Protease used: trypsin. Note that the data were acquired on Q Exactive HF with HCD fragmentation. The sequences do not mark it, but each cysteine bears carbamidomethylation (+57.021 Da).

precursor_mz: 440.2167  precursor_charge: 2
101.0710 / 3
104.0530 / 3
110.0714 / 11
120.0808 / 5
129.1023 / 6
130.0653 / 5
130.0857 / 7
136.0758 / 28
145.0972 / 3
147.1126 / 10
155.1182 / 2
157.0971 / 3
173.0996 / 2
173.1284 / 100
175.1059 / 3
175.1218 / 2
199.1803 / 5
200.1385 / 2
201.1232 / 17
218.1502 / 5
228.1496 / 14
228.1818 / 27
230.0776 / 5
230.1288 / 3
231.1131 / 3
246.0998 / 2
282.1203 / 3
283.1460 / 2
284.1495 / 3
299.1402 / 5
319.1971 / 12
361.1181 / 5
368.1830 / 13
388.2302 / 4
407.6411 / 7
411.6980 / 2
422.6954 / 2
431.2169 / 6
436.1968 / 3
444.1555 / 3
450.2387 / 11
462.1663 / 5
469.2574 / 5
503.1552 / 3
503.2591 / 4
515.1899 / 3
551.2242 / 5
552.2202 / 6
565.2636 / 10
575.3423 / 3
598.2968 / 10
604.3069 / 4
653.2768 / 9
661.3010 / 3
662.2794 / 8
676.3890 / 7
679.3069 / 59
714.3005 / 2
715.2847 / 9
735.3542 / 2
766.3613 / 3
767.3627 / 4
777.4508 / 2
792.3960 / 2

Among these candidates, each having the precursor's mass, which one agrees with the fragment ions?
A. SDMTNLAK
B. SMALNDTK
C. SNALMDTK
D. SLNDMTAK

Option D.

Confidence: 99%
Fragment annotation: 173.13 = a2 | 679.31 = y6 | 201.12 = b2 | 319.20 = y3 | 450.24 = y4 | 565.26 = y5 | 147.11 = y1 | 662.28 = b6 | 130.09 = y1-NH3 | 129.10 = y1-H2O | 218.15 = y2 | 230.08 = internal ND | 462.17 = internal NDMT | 361.12 = internal NDM | 661.30 = y6-H2O | 104.05 = immonium M | 792.40 = y7 | 200.14 = y2-H2O